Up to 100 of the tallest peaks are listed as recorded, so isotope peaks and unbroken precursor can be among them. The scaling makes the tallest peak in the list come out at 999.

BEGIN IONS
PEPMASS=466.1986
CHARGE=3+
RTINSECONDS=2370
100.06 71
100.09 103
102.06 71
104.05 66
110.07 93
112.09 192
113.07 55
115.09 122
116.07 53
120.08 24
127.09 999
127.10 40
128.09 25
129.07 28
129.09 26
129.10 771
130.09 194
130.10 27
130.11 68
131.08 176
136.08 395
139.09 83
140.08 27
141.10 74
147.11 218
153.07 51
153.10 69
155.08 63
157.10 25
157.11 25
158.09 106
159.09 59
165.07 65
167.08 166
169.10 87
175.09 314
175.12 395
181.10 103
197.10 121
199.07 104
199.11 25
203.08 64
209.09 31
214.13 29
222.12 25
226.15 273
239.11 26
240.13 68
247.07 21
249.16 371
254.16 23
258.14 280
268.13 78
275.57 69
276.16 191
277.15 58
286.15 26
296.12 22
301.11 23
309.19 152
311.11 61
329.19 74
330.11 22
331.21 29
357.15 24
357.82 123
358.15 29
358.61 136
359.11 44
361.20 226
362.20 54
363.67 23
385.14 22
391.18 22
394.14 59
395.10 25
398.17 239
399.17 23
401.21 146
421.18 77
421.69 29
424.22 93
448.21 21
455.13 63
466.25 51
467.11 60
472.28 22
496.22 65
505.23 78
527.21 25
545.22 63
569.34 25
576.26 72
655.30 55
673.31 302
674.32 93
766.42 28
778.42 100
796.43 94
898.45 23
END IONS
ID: AMDT[Phospho]PKPAGGDEK (99%)
Modifications: phosphorylation on T4; Chemical formula: C54H90N15O24PS; Monoisotopic mass: 1395.5741 Da; Mass error: -0.1 ppm; Bonds covered: 10 of 12; From protein: Proliferation marker protein Ki-67 (MKI67, P46013); Organism: Homo sapiens; Precursor neutral mass: 1395.574 Da; Order not fixed by the main ion series: A1-M2, D3-T4
Ions assigned: 147.11 (y1), 276.16 (y2), 391.18 (y3), 448.21 (y4), 505.23 (y5), 576.26 (y6), 673.31 (y7), 401.21 (y8++), 898.45 (y9), 203.08 (b2), 129.10 (y1-H2O), 130.09 (y1-NH3), 258.14 (y2-H2O), 655.30 (y7-H2O), 175.09 (a2), 301.11 (int(AGGD)), 398.17 (int(PAGGD)), 527.21 (int(PAGGDE)), 102.06 (Imm-E), 104.05 (Imm-M), 130.11 (y1-H2O 13C), 674.32 (y7 13C)

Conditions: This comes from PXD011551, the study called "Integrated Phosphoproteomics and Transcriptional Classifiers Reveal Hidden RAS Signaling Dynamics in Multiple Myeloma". Source species: Homo sapiens. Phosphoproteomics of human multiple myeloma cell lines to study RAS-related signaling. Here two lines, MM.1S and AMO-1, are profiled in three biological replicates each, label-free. Conditions of this sample: health: multiple myeloma; strain: MM.1S; extract: phosphopeptide enrichment (Fe3+-IMAC). The peptides result from digestion with trypsin. Mass spectrometer Q Exactive Plus, fragmentation HCD.